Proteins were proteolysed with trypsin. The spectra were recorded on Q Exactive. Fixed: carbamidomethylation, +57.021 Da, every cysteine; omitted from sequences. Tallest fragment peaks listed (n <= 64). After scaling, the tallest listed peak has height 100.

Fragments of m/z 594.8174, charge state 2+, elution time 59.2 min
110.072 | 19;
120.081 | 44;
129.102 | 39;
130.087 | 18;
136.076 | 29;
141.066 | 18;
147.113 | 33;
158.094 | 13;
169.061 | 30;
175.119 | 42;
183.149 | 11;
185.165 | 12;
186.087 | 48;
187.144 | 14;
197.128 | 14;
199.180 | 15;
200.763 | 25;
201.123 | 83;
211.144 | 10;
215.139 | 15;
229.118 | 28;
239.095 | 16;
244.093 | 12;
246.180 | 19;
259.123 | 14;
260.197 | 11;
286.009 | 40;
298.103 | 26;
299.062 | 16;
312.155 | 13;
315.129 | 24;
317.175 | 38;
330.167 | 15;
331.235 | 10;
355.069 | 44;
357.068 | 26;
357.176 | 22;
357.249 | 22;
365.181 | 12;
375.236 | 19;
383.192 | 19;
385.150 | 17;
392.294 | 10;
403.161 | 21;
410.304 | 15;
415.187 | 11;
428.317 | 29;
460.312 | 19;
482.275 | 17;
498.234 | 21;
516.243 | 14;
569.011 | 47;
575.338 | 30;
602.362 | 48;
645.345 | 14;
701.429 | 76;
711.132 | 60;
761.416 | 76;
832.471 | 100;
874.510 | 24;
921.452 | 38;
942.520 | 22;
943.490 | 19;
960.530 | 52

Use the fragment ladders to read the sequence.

For the precursor at m/z 594.8174 in charge state 2+, the neutral mass is 1187.620 Da.

Here is the y series, read from the C-terminus and starting from water plus a proton (19.018):
y1 147.113: +128.095 = K
y2 246.180: +99.067 = V
y4 460.312: +214.132 = a gap consistent with L/I + T
y5 575.338: +115.026 = D
y6 761.416: +186.078 = W
y7 874.510: +113.094 = L/I
MH+ exceeds the last y ion by 314.12, corresponding to unidentified residues

In the b series, reading runs from the N-terminus and begins at a proton (1.007):
b2 186.087: +185.080 = a gap consistent with A + N, or G + Q
b3 315.129: +129.042 = E

Putting the steps together: [185.080]ELWD[214.132]VK. This is not a full sequence. L is written for L/I.

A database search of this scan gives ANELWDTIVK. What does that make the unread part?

185.080 Da is AN, whose residues add up to 185.080.
214.132 Da is TI, whose residues add up to 214.132.
The whole peptide comes to 1187.619 Da, against 1187.620 measured.

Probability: 99%
Interpreted peaks:
ion	m/z
y1-H2O	129.102
y1-NH3	130.087
y1	147.113
a2	158.094
b2-NH3	169.061
b2	186.087
y2	246.180
b3-NH3	298.103
internal-DTI-H2O	312.155
b3	315.129
internal-DTI	330.167
internal-NEL	357.176
internal-WDT-H2O	385.150
internal-WDT	403.161
y4	460.312
internal-LWDT	516.243
y5	575.338
y6	761.416
y7	874.510